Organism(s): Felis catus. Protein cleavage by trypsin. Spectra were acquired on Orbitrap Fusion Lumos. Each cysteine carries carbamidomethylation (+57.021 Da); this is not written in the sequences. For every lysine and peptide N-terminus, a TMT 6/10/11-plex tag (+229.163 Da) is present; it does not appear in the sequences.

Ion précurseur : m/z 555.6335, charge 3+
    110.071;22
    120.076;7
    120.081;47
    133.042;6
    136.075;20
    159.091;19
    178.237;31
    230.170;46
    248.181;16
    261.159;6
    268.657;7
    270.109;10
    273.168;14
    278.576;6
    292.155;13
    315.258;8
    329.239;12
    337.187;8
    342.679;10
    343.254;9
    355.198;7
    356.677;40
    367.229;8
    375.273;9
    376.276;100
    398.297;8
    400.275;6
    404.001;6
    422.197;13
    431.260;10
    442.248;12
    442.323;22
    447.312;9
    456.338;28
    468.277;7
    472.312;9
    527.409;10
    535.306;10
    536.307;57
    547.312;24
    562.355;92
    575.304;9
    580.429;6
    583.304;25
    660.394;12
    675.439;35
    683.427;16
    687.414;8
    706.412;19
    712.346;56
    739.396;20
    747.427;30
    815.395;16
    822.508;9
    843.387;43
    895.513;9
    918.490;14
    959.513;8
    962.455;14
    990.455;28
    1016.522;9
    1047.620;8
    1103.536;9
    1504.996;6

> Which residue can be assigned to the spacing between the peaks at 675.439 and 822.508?
Spacing 147.069 -> phenylalanine (F), residue mass 147.068.

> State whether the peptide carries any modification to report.
No, nothing to report.

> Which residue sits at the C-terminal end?
Lysine, i.e. K.

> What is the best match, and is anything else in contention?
{"HTDEMFLWK": "firm"}

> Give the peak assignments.
mz,ion
110.07,imm H
120.08,imm F
159.09,imm W
230.17,whole tag
261.16,internal-FL
273.17,y2-NH3(2+)
292.16,b3(2+)
356.68,b4(2+)
367.23,b1
376.28,y1
422.20,b5(2+)
468.28,b2
562.36,y2
583.30,b3
675.44,y3
712.35,b4
815.40,a5
822.51,y4
843.39,b5
962.46,a6
990.46,b6
1103.54,b7

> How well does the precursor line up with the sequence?
The mass error is -0.7 ppm, as the calculated m/z is 555.6339.

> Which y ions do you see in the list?
y1, y2, y3 and y4.